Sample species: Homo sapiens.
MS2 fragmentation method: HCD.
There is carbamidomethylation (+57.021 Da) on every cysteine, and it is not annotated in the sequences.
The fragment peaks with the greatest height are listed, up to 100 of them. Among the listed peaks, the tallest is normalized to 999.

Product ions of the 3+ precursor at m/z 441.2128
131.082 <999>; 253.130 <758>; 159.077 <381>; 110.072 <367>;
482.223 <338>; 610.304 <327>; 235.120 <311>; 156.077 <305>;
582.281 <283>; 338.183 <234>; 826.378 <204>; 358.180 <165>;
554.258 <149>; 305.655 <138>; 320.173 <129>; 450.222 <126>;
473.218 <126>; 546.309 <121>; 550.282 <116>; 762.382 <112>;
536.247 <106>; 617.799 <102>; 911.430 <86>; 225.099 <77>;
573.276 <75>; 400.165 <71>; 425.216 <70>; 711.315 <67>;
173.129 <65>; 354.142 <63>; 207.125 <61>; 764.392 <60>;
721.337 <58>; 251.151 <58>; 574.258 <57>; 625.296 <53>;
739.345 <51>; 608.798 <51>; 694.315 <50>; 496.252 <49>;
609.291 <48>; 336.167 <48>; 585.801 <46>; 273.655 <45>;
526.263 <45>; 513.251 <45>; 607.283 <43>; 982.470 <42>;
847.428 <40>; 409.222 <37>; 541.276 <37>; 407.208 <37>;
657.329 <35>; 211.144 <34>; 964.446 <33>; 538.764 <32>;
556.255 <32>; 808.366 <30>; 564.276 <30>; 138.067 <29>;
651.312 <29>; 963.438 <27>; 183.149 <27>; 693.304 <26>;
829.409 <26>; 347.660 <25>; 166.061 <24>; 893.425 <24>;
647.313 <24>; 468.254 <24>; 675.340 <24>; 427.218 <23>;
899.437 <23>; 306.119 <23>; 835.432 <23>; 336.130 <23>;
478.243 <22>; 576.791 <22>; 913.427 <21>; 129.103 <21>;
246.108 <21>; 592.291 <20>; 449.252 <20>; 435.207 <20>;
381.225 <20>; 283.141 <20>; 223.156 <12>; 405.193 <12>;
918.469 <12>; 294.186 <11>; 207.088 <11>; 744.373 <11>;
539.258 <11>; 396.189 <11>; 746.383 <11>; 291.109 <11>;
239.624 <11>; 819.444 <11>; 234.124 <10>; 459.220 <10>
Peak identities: y1 +H = 156.08; y2 +P = 253.13; y3 +M(+15.99) = 400.17; y4 +L = 513.25; y5 +P = 610.30; y5++ = 305.66; y6 +E = 739.35; y7 +S = 826.38; y8 +H = 963.44; y8++ = 482.22; y9++ +L = 538.76; y10++ +S = 582.28; y11++ +A = 617.80; b2 +SA = 159.08; b3 +S = 246.11; b5 +LH = 496.25; b8++ +SEP = 405.19; y1-H2O = 138.07; y2-H2O = 235.12; y3-CH4SO = 336.17; y4-CH4SO = 449.25; y5-CH4SO = 546.31; y5-CH4SO++ = 273.66; y6-H2O = 721.34; y7-CH4SO = 762.38; y7-H2O = 808.37; y8-CH4SO = 899.44; y8-CH4SO++ = 450.22; y8-H2O++ = 473.22; y10-CH4SO++ = 550.28; y10-H2O++ = 573.28; y11-CH4SO++ = 585.80; y11-H2O++ = 608.80; b5-H2O = 478.24; b5-H2O++ = 239.62; b6-H2O++ = 283.14; b7-H2O = 694.32; b7-H2O++ = 347.66; b8-H2O++ = 396.19; a2 = 131.08; precursor-H2O+++ = 435.21; int(PL-CO) = 183.15; int(HS-H2O) = 207.09; int(PL) = 211.14; int(LH-CO) = 223.16; int(HS) = 225.10; int(LH) = 251.15; int(SLH-H2O) = 320.17; int(HSE-H2O) = 336.13; int(SLH) = 338.18; int(HSE) = 354.14; int(PLM(+15.99)) = 358.18; int(ASLH) = 409.22; int(SLHS) = 425.22; int(SEPL) = 427.22; Imm-H = 110.07; y8 isotope = 964.45
Rank 1: SASLHSEPLM(+15.99)PH - 99%
PTMs: oxidation on M10
Error: +2.5 ppm
Share of listed intensity explained: 82%
Backbone bonds with an ion: 11 of 11
Species: Homo sapiens
Neutral mass: 1320.617 Da
Order not shown by the fragments: none